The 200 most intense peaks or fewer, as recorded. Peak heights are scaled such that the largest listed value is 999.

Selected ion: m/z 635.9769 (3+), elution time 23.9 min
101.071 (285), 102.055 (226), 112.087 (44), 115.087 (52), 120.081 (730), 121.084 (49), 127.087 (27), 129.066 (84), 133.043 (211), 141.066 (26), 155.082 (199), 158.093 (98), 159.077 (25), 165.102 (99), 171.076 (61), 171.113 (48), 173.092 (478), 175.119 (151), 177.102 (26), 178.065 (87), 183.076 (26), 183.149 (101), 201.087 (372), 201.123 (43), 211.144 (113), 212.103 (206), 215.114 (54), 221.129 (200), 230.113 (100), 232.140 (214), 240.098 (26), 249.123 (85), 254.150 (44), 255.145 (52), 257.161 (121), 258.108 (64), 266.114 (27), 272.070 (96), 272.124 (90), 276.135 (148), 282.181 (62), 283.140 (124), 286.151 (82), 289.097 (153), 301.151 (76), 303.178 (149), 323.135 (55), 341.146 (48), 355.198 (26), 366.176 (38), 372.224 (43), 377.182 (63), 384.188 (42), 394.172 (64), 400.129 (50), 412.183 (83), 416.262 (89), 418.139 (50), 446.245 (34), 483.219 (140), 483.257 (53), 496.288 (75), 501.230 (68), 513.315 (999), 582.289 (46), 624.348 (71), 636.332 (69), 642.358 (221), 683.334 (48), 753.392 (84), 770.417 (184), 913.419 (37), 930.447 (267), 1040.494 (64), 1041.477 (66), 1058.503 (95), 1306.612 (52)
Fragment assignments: y1+ +R at 175.119, y2+ +G at 232.140, y3+ +A at 303.178, y4+ +L at 416.262, y5+ +P at 513.315, y5++ at 257.161, y6+ +E at 642.358, y7+ +Q at 770.417, y8+ +C[+57.0215] at 930.447, y9+ +Q at 1058.503, y11+ +TF at 1306.612, b2+ +AE at 201.087, b3+ +A at 272.124, b6+ +GTA at 501.230, y1-NH3+ at 158.093, y2-NH3+ at 215.114, y3-NH3+ at 286.151, y5-NH3+ at 496.288, y6-H2O+ at 624.348, y7-NH3+ at 753.392, y8-NH3+ at 913.419, y9-H2O+ at 1040.494, y9-NH3+ at 1041.477, b2-H2O+ at 183.076, b5-H2O+ at 412.183, b6-H2O+ at 483.219, b7-H2O+ at 582.289, b8-H2O+ at 683.334, a2+ at 173.092, internal AG at 129.066, internal GT-H2O at 141.066, internal GT at 159.077, internal AV at 171.113, internal PL-CO at 183.149, internal VT at 201.123, internal PL at 211.144, internal AGT-H2O at 212.103, internal TF-CO at 221.129, internal AGT at 230.113, internal QE-H2O at 240.098, internal TF at 249.123, internal QE at 258.108, internal FQ at 276.135, internal PLA at 282.181, internal QC[+57.0215] at 289.097, internal AGTA at 301.151, internal TFQ at 377.182, internal C[+57.0215]QE-H2O at 400.129, internal C[+57.0215]QE at 418.139, imm. Q at 101.071, imm. E at 102.055, imm. R-NH3 at 112.087, imm. F at 120.081, imm. C(cam) at 133.043, imm. F isotope at 121.084
Leading candidate: AEAGTAVTFQC[+57.0215]QEPLAGR [near certain, 99%]
PTMs: carbamidomethylation on C11; Molecular formula: C80H128N24O28S; Calculated monoisotopic mass: 1904.9051 Da; Precursor error: +2.0 ppm; Intensity explained: 85%; Backbone bonds with an ion: 13 of 17; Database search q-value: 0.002; Protein: Cartilage intermediate layer protein 2 (CILP2, F7CCP9); Protein's organism: Equus caballus; Observed mass: 1904.909 Da; Order not shown by the fragments: A1-E2, G4-A6, T8-F9

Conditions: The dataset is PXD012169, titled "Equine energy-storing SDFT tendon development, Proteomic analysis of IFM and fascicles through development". The sample was obtained from Equus caballus. Sample conditions: material: superficial digital flexor tendon fascicles; time: 1-2 years. The protein sample was treated with trypsin for digestion. The spectra were recorded on Q Exactive.